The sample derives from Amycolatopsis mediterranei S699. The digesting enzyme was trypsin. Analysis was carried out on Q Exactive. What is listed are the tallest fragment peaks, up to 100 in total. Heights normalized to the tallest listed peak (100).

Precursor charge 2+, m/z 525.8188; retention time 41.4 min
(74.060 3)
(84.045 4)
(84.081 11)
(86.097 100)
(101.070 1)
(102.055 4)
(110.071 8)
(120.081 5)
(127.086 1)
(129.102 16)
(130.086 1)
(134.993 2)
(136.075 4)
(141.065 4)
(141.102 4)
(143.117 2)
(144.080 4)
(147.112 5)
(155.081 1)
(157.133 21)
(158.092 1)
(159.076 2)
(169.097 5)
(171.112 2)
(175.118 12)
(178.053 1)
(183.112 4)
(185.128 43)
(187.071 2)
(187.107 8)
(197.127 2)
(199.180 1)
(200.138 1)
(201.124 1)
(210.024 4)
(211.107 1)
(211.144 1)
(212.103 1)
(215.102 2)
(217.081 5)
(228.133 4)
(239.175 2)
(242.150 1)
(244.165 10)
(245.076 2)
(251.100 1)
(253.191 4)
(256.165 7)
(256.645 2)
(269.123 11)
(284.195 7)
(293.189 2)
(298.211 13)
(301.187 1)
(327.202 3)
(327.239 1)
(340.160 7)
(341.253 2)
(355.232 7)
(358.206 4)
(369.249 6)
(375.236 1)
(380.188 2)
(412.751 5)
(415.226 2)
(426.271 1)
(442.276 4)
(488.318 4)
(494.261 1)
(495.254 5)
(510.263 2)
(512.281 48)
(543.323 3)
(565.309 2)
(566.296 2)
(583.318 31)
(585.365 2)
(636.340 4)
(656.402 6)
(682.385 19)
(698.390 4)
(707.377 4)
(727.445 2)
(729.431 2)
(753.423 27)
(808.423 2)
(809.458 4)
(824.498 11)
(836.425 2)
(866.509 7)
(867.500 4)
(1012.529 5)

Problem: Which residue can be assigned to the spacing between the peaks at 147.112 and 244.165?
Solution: With a residue mass of 97.053, proline (P) matches the gap of 97.053.

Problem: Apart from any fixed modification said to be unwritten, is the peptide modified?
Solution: No, nothing to report.

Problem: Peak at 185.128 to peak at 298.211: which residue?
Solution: It works out to 113.083, which fits leucine or isoleucine (L/I) (residue mass 113.084).

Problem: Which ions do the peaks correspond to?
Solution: y1 +K 147.112, y2 +P 244.165, y3 +N 358.206, y4 +G 415.226, y5 +P 512.281, y5++ 256.645, y6 +A 583.318, y7 +V 682.385, y8 +A 753.423, y9 +I 866.509, b2 +LA 185.128, b3 +I 298.211, b4 +A 369.249, y1-H2O 129.102, y1-NH3 130.086, y5-NH3 495.254, y6-NH3 566.296, a2 157.133, a4 341.253, internal-PG-CO 127.086, internal-AP-CO 141.102, internal-AV-CO 143.117, internal-PG 155.081, internal-AP 169.097, internal-AV 171.112, internal-NP 212.103, internal-AVA 242.150, internal-AIA 256.165, internal-PGN 269.123, internal-IAV 284.195, internal-APGN 340.160, internal-AIAV 355.232, imm K-NH3 84.081, imm L/I 86.097

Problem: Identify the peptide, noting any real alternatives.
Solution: LAIAVAPGNPK
Posterior probability: 99%

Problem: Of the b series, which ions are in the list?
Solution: b2, b3 and b4.

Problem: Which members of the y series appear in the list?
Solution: y1, y2, y3, y4, y5, y6, y7, y8 and y9.